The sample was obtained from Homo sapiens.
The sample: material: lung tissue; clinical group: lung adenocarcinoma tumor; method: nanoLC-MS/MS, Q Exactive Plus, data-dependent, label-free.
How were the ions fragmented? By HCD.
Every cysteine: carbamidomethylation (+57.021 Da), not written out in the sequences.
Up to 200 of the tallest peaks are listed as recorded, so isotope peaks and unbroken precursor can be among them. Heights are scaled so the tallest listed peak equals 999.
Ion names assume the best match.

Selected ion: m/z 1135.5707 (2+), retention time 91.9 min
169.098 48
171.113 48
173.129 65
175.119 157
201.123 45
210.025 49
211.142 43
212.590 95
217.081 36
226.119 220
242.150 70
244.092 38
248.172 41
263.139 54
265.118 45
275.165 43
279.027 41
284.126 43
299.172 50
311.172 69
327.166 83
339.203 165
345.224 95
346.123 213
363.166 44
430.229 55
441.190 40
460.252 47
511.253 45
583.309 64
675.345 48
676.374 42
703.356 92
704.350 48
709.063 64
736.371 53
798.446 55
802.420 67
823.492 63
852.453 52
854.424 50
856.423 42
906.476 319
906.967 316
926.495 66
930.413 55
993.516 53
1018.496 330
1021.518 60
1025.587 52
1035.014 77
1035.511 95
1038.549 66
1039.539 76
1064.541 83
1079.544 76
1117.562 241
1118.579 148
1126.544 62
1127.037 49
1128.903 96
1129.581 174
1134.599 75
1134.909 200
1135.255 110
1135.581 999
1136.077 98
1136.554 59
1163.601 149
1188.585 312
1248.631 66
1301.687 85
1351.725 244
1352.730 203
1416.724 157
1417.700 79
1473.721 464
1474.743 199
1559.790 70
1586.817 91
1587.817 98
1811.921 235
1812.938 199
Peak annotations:
int LG	171.113
y1	175.119
int LP	211.142
int SE	217.081
int PQ	226.119
int QL	242.150
int QLG	299.172
int LPQ	339.203
y3	345.224
b3	346.123
y4	460.252
int PQLGD	511.253
y6	703.356
y7	802.420
b8	854.424
y17²⁺	906.476
y9	1018.496
y10	1117.562
y12	1301.687
y13	1416.724
y14	1473.721
y15	1586.817
y15 iso1	1587.817
y17	1811.921
y17 iso1	1812.938
Rank 1: TEDLPQLGDLAVSEVGWDGLR
P(correct): 99%
Modified residues: none
Intensity explained: 38%
From protein: Tenascin (TNC, P24821)
Protein positions: 1344-1364
Observed mass: 2269.127 Da
Residues whose order the peaks leave open: T1-D3, P5-Q6, L10-A11, S13-E14, G16-W17, G19-L20